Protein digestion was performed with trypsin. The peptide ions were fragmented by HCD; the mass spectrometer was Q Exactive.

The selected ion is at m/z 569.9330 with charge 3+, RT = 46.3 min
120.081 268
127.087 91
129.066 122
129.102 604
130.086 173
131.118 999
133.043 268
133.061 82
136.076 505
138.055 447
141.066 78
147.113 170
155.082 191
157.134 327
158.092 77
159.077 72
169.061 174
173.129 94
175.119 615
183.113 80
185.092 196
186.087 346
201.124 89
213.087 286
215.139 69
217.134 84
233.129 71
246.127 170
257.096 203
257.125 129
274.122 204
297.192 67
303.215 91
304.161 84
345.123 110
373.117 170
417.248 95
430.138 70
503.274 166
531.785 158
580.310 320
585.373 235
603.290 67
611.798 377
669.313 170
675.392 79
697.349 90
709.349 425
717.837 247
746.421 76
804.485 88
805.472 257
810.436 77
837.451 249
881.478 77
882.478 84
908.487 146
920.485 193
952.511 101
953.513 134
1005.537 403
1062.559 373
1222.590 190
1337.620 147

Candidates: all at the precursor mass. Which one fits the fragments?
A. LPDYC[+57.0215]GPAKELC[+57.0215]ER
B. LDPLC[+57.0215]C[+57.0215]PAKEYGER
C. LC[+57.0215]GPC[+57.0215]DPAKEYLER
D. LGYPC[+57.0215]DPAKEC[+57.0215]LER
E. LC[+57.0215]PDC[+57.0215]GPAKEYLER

Candidate E. Matches (b and y ions) = 2 for A, 2 for B, 11 for C, 3 for D and 17 for E.

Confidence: 99%
Marked peaks:
175.119 → y1+
304.161 → y2+
417.248 → y3+
580.310 → y4+
709.349 → y5+
837.451 → y6+
908.487 → y7+
1005.537 → y8+
503.274 → y8++
1062.559 → y9+
531.785 → y9++
1222.590 → y10+
611.798 → y10++
1337.620 → y11+
669.313 → y11++
717.837 → y12++
274.122 → b2+
158.092 → y1-NH3+
603.290 → y10-NH3++
246.127 → a2+
127.087 → internal GP-CO
155.082 → internal GP
185.092 → internal PD-CO
213.087 → internal PD
297.192 → internal PAK
373.117 → internal C[+57.0215]PD
430.138 → internal PDC[+57.0215]G
133.043 → C(cam) immonium
136.076 → Y immonium